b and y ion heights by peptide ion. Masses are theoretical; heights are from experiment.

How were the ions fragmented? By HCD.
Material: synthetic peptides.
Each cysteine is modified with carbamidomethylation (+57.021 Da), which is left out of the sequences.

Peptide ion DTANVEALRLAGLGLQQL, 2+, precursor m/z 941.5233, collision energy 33
132.102	242	y1
217.082	460	b2
260.160	999	y2
288.119	191	b3
388.219	426	y3
402.162	792	b4
485.751	34	b9²⁺
501.230	579	b5
501.303	48	y4
542.293	61	b10²⁺
558.325	145	y5
577.812	29	b11²⁺
606.323	57	b12²⁺
630.273	95	b6
662.865	22	b13²⁺
671.409	71	y6
691.375	57	b14²⁺
701.310	102	b7
728.430	194	y7
747.917	27	b15²⁺
799.467	88	y8
814.394	50	b8
875.976	418	b17²⁺
912.551	31	y9
970.495	492	b9
1068.652	392	y10
1083.579	282	b10
1154.616	750	b11
1181.736	228	y11
1211.638	297	b12
1252.774	253	y12
1324.722	459	b13
1381.816	353	y13
1494.828	54	b15

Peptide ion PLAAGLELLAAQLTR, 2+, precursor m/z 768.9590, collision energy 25
175.119	172	y1
211.144	683	b2
276.167	284	y2
282.181	803	b3
353.218	647	b4
389.251	184	y3
410.240	258	b5
517.309	398	y4
523.324	403	b6
588.346	654	y5
652.366	552	b7
659.383	999	y6
663.891	111	y13²⁺
765.451	545	b8
772.468	640	y7
878.535	457	b9
885.552	630	y8
949.572	291	b10
1014.594	743	y9
1020.609	166	b11
1127.678	161	y10
1184.700	782	y11
1255.737	377	y12
1326.774	504	y13

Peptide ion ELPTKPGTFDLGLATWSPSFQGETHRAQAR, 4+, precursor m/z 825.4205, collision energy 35
175.119	160	y1
201.122	55	y5³⁺
243.134	137	b2
246.156	21	y2
420.233	40	y7²⁺
445.252	72	y4
486.263	24	b9²⁺
495.583	104	y13³⁺
513.265	70	y9²⁺
577.295	76	y10²⁺
600.319	25	b11²⁺
628.830	25	b12²⁺
650.829	71	y11²⁺
694.345	102	y12²⁺
742.871	999	y13²⁺
786.387	892	y14²⁺
839.459	39	y7
879.427	573	y15²⁺
929.951	573	y16²⁺
953.483	40	y26³⁺
965.469	417	y17²⁺
1022.011	60	y18²⁺
1050.522	190	y19²⁺
1086.547	55	b10
1107.064	39	y20²⁺
1256.652	63	b12
1365.673	53	y25²⁺

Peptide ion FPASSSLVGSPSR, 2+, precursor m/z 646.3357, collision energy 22
175.119	14	y1
245.128	248	b2
316.166	199	b3
359.204	209	y3
403.198	144	b4
446.236	172	y4
490.230	67	b5
503.257	622	y5
524.275	48	y11²⁺
572.801	999	y12²⁺
577.262	66	b6
602.326	353	y6
690.346	158	b7
715.410	164	y7
789.414	259	b8
802.442	237	y8
846.436	78	b9
889.474	277	y9
933.468	66	b10
976.506	406	y10
1047.543	418	y11

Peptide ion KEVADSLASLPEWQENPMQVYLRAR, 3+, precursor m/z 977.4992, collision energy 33
175.119	996	y1
246.156	260	y2
258.145	459	b2
357.213	494	b3
428.250	218	b4
543.277	283	b5
624.338	195	y10²⁺
752.888	209	y12²⁺
845.928	372	y13²⁺
910.449	310	y14²⁺
958.975	999	y15²⁺
1059.033	321	y17²⁺
1094.552	696	y18²⁺
1151.094	206	y19²⁺
1194.610	620	y20²⁺
1252.124	198	y21²⁺

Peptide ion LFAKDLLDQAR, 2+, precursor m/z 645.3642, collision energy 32
175.119	82	y1
246.156	28	y2
261.160	405	b2
332.197	77	b3
374.215	296	y3
460.292	19	b4
479.769	330	y8²⁺
489.242	197	y4
515.288	369	y9²⁺
558.308	9	b10²⁺
575.319	107	b5
588.822	320	y10²⁺
602.326	266	y5
688.403	54	b6
715.410	394	y6
801.487	22	b7
830.437	999	y7
916.514	32	b8
958.532	309	y8
1029.569	508	y9
1044.572	8	b9
1176.637	42	y10

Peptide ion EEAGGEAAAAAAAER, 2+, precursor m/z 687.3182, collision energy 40
175.119	942	y1
259.092	467	b2
304.162	138	y2
330.130	75	b3
375.199	231	y3
444.173	19	b5
446.236	274	y4
517.273	414	y5
588.310	595	y6
659.347	941	y7
730.384	955	y8
801.421	999	y9
930.464	204	y10
987.485	247	y11
1044.507	473	y12
1115.544	300	y13

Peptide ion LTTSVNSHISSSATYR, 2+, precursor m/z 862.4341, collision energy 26
175.119	160	y1
215.139	129	b2
338.182	92	y2
403.219	116	b4
439.230	90	y3
502.287	70	b5
510.267	62	y4
511.257	61	y9²⁺
597.299	100	y5
611.794	358	y11²⁺
616.330	79	b6
661.328	494	y12²⁺
684.331	241	y6
755.368	881	y14²⁺
771.363	999	y7
805.892	516	y15²⁺
840.421	502	b8
884.447	602	y8
953.505	500	b9
1021.506	464	y9
1040.537	116	b10
1108.538	463	y10
1222.581	873	y11
1321.650	162	y12